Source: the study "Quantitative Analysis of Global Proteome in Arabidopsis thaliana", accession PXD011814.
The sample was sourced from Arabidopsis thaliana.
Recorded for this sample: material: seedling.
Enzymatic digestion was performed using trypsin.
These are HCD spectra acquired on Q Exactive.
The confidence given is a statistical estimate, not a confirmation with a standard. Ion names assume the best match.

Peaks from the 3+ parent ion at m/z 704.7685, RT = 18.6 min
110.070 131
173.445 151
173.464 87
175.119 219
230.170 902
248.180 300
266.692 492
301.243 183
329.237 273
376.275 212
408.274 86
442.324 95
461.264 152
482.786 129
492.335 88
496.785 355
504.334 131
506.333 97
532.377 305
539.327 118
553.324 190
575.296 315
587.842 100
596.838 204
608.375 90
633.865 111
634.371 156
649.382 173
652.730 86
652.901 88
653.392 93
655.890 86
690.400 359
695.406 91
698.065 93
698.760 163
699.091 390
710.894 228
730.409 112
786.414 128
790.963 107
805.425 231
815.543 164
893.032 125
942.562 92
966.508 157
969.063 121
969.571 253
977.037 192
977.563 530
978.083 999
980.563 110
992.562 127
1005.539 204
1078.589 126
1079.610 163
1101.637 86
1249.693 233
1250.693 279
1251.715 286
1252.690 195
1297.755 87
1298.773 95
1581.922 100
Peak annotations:
- y1 +R, 175.119
- y2 +K[+229.1629], 532.377
- y2++, 266.692
- y7, 1101.637
- y9 +PV, 1297.755
- y9++, 649.382
- b1 +[+229.1629]-V, 329.237
- b3 +K[+229.1629]E, 815.543
- b3++, 408.274
- b5++ +PV, 506.333
- b7++ +FG, 608.375
- b10++ +LHD, 790.963
- a1, 301.243
- prec-H2O+++, 698.760
- prec-NH3+++, 699.091
- imm. H, 110.070
- cleaved tag, 230.170
Ranking:
#1 [+229.1629]-VK[+229.1629]EPVFGLHDK[+229.1629]R (0.99)
Formula: C89[13C]12H165N22[15N]3O23; Calculated monoisotopic mass: 2111.2824 Da; Mass error: +0.6 ppm; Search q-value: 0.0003; Measured neutral mass: 2111.284 Da; Stretches of unproven order: K2-E3, P4-V5, F6-G7, L8-D10